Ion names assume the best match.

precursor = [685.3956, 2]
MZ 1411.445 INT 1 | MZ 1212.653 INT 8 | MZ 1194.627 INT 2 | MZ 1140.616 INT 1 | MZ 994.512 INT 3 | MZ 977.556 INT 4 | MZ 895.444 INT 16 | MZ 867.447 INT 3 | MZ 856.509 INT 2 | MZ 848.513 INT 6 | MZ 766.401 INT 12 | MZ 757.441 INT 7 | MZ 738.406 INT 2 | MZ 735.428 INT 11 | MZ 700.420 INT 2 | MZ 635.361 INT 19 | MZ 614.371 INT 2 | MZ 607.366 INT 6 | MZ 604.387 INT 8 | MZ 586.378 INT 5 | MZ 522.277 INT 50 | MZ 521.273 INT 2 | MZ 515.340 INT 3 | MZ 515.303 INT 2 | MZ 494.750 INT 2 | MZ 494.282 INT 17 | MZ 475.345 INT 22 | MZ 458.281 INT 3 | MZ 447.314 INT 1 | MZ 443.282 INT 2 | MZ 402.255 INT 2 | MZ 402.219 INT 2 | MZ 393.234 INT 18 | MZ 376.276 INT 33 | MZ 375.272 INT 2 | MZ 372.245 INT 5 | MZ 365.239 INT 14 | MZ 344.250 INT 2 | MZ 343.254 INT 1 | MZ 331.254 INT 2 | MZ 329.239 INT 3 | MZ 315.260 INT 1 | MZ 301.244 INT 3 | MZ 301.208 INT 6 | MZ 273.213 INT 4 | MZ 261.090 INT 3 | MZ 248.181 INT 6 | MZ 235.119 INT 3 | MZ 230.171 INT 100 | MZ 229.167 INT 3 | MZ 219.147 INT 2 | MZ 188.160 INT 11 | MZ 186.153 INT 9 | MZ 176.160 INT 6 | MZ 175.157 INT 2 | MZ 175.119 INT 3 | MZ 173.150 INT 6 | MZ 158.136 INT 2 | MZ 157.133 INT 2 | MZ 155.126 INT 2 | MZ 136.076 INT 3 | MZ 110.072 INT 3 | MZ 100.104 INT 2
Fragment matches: 230.171 -> tag ion, 522.277 -> b2, 376.276 -> y1, 475.345 -> y2, 635.361 -> b3, 393.234 -> b1, 494.282 -> a2, 895.444 -> b5, 365.239 -> a1, 766.401 -> b4, 735.428 -> y4, 604.387 -> y3, 607.366 -> a3, 848.513 -> y5, 586.378 -> y3-18, 977.556 -> y6, 261.090 -> internal ME, 136.076 -> imm. Y, 994.512 -> b6, 867.447 -> a5, 738.406 -> a4
Plausible peptides:
- [TMT6plex]-YEIMEVK[TMT6plex]: 99%
Elemental formula: C57[13C]8H106N10[15N]2O17S
Theoretical neutral mass: 1368.7729 Da
Precursor mass error: +2.8 ppm
Intensity explained: 72%
Cleavages seen: 6 of 6
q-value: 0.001
Precursor neutral mass: 1368.777 Da
Stretches of unproven order: none

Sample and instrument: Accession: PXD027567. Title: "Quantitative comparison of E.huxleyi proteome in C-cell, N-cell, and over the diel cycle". Sample source (organism): Emiliania huxleyi. The peptides come from proteins digested with trypsin. Precursors were fragmented using HCD; instrument: Q Exactive HF.